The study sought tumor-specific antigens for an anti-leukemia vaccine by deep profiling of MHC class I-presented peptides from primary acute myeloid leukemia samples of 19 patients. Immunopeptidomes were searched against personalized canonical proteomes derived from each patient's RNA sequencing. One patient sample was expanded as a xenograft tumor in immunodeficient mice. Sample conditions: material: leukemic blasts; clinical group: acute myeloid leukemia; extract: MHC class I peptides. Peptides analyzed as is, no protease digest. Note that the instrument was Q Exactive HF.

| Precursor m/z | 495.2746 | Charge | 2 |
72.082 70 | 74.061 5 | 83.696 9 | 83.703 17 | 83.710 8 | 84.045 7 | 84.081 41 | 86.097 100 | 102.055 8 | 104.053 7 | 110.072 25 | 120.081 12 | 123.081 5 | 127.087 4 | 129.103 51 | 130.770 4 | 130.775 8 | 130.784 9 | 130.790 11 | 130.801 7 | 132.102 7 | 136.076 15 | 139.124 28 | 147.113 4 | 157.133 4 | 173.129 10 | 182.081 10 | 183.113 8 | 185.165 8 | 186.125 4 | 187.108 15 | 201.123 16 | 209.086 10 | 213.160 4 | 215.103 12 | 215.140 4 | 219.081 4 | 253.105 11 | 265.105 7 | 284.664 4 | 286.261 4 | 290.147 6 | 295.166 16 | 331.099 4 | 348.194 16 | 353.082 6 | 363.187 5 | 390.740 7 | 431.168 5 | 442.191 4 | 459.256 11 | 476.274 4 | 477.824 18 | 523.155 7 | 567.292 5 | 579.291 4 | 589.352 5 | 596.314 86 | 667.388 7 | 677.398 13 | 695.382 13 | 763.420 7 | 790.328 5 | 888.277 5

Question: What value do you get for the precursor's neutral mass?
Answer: Result 988.535 Da; calc: (m/z − 1.00728) × 2.

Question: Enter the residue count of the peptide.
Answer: 9 residues.

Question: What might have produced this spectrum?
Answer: KGSSVHVLY, probability 98%

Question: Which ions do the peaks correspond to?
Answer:
ion	m/z
Imm-V	72.082
Imm-K-NH3	84.081
Imm-L/I	86.097
Imm-H	110.072
Imm-Y	136.076
y1	182.081
int. VL-CO	185.165
b2	186.125
int. SV	187.108
int. VL	213.160
b6-NH3 2+	290.147
y2	295.166
b7 2+	348.194
b5	459.256
b6-NH3	579.291
b6	596.314
a7	667.388
b7	695.382

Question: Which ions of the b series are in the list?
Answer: b2, b5, b6 and b7.